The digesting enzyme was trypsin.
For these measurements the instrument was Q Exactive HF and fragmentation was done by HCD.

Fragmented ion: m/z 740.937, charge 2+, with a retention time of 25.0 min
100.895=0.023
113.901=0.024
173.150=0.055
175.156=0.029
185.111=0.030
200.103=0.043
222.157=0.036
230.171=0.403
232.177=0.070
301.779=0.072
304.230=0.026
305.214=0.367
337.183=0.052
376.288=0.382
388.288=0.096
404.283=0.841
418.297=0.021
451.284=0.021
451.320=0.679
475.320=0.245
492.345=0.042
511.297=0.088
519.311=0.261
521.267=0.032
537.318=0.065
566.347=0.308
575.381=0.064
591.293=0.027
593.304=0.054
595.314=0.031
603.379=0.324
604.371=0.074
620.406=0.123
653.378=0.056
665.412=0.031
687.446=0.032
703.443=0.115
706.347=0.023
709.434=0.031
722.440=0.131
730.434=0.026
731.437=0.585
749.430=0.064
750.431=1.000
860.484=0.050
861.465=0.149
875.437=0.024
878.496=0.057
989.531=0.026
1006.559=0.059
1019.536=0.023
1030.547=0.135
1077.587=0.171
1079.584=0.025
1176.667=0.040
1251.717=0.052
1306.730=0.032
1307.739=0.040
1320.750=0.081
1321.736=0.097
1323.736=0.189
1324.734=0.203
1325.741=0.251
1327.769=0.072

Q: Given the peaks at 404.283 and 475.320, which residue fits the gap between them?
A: The gap comes to 71.037. The residue that fits is alanine (A), residue mass 71.037.

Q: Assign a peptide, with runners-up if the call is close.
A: (+304.21)-VAQQPSDK(+304.21) (high, 99%)

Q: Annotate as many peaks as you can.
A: y1 451.320; y2 566.347; y3 653.378; y4 750.431; y5 878.496; y7 1077.587; b1 404.283; b2 475.320; b3 603.379; b4 731.437; b7 1030.547; y5-H2O 860.484; y5-NH3 861.465; y6-NH3 989.531; a1 376.288; a3 575.381; a4 703.443; AQ internal 200.103; intact tag 305.214

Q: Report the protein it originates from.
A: Eukaryotic translation initiation factor 3 subunit M (F14P3.15, Q8W4A0), residues 107 to 114; number of other genes with the same peptide: 2.